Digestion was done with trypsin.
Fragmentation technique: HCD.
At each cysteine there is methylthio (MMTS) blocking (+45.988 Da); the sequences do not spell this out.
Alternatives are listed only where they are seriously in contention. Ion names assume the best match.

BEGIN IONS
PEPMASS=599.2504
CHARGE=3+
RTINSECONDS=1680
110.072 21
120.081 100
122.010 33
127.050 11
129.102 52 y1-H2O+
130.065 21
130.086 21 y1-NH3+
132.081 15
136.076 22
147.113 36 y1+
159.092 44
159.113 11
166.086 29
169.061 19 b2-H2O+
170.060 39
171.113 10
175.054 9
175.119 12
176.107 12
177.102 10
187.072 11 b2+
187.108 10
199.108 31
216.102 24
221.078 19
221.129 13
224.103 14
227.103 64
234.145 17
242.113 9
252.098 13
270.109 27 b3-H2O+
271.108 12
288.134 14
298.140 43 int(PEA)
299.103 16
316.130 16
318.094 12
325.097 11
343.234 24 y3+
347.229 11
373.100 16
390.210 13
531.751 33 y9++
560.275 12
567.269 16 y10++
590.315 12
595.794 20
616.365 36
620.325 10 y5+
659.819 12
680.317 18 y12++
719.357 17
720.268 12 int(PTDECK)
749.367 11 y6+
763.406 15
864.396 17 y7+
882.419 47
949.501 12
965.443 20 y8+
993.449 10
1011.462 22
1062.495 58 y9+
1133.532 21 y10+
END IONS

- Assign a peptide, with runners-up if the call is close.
  EGTCPEAPTDECKPVK
Est. probability: 0.99

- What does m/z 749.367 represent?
  The ion observed at m/z 749.367 is y6+. It represents the last 6 residues (ECKPVK), charge 1+.

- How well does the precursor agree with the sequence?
  The calculated m/z equals 599.2505; accordingly, the error equals -0.2 ppm.

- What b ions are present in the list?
  b2.